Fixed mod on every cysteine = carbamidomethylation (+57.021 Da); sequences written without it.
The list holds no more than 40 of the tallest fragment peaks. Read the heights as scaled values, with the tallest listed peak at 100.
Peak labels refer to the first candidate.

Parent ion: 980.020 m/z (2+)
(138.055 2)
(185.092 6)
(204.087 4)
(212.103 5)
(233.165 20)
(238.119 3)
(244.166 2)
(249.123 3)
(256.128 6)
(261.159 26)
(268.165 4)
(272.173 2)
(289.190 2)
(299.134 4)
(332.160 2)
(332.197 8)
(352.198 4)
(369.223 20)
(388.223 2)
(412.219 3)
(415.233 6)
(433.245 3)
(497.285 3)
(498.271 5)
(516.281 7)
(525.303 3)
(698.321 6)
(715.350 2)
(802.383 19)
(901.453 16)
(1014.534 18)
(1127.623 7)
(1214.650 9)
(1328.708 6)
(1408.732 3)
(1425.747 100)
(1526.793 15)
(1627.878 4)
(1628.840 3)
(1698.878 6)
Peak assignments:
y2+ 272.173
y3+ 369.223
y4+ 497.285
y5+ 715.350
y6+ 802.383
y7+ 901.453
y8+ 1014.534
y9+ 1127.623
y10+ 1214.650
y12+ 1425.747
y13+ 1526.793
y15+ 1698.878
b2+ 261.159
b3+ 332.197
b4+ 433.245
y3-NH3+ 352.198
y5-NH3+ 698.321
y12-NH3+ 1408.732
b4-H2O+ 415.233
b5-H2O+ 516.281
a2+ 233.165
PN internal 212.103
PNS internal 299.134
PNSL internal 412.219
PNSLL internal 525.303
Plausible peptides: {"FLATTPNSLLVSW(+31.99)QPPR": "good"}
Mods: dioxidation on W13 | Monoisotopic mass: 1958.0262 Da | Intensity explained: 85% | Bonds covered: 13 of 16 | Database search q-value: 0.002 | Protein match: Fibronectin (FN1, P02751) | Position in protein: 2002-2018 | Protein's organism: Homo sapiens | Neutral mass: 1958.025 Da | Stretches of unproven order: F1-L2, P6-N7, P16-R17

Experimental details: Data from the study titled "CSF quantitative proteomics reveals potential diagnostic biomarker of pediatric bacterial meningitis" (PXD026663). Source species: Homo sapiens. Recorded for this sample: material: cerebrospinal fluid. Proteins were digested with trypsin. Instrument of acquisition: Q Exactive. Fragment m/z values are singly charged equivalents where a charge could be assigned, and as recorded otherwise.